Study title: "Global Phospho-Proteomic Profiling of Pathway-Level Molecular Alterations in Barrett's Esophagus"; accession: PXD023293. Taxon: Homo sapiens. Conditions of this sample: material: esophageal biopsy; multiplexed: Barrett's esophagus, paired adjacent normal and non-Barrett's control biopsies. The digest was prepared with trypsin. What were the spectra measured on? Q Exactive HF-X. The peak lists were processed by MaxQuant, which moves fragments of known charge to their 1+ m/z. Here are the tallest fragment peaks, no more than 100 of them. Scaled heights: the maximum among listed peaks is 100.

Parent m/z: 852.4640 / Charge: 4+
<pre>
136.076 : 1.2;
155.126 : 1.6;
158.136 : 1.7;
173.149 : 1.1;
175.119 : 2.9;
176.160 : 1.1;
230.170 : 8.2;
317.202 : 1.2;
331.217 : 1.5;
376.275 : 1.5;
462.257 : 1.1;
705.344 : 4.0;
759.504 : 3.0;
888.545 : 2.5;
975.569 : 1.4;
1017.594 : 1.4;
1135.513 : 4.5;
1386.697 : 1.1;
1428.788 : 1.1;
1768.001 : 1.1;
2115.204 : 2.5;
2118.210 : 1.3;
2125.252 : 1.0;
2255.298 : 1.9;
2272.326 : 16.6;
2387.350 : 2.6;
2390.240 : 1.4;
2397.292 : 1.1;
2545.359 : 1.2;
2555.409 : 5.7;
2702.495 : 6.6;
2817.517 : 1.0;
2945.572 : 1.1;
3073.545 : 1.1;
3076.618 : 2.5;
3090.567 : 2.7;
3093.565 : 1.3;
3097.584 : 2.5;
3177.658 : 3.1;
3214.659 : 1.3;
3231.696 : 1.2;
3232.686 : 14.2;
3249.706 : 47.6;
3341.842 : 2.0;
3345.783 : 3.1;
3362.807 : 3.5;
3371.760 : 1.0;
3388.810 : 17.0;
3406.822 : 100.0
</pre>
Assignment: [TMT6plex]-TMQDSVEDFK[TMT6plex]TK[TMT6plex]YEEEINK[TMT6plex]R
Estimated probability: 99%
Modified residues: a TMT 6/10/11-plex tag on the N-terminus, a TMT 6/10/11-plex tag on K10, a TMT 6/10/11-plex tag on K12 and a TMT 6/10/11-plex tag on K19
Molecular formula: C138[13C]16H248N32[15N]4O47S
Calculated monoisotopic mass: 3405.8261 Da
Mass error: +0.2 ppm
Intensity explained: 57%
Cleavages seen: 12 of 19
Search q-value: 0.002
Organism: Homo sapiens
Neutral mass: 3405.827 Da
Order not fixed by the main ion series: S5-E7, T11-E14, I17-K19
Explained peaks: 136.076 immonium Y, 175.119 y_1, 230.170 intact tag, 331.217 b_1, 462.257 b_2, 705.344 b_4, 759.504 y_4, 888.545 y_5, 1017.594 y_6, 1135.513 b_8, 1768.001 y_10, 2125.252 y_11, 2255.298 y_12-NH3, 2272.326 y_12, 2387.350 y_13, 2390.240 b_14, 2702.495 y_16, 2817.517 y_17, 2945.572 y_18, 3076.618 y_19, 3406.822 precursor